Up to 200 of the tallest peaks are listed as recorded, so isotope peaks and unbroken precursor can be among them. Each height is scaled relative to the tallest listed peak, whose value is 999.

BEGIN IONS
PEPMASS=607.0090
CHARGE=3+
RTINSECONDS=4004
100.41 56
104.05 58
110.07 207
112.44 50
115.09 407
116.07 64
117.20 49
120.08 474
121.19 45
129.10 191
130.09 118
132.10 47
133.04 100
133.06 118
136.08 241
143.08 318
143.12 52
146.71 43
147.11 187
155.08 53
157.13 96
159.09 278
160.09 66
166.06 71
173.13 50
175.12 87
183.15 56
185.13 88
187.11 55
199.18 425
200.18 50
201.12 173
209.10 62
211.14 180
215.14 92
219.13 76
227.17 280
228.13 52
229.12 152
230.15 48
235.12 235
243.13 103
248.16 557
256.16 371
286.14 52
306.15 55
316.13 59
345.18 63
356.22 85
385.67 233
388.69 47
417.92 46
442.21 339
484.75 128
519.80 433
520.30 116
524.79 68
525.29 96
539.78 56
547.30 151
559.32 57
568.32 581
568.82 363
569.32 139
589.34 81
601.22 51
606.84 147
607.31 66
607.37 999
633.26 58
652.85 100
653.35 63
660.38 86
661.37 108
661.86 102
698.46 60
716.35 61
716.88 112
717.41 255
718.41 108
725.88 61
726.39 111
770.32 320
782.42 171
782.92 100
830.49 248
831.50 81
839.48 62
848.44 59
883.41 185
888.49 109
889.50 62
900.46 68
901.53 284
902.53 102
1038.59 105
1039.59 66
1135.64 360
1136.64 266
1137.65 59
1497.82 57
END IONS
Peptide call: unidentified

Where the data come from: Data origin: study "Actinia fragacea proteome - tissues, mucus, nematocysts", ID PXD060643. This one is from Actinia fragacea. Proteins were cut into peptides with trypsin. MS used: Q Exactive HF.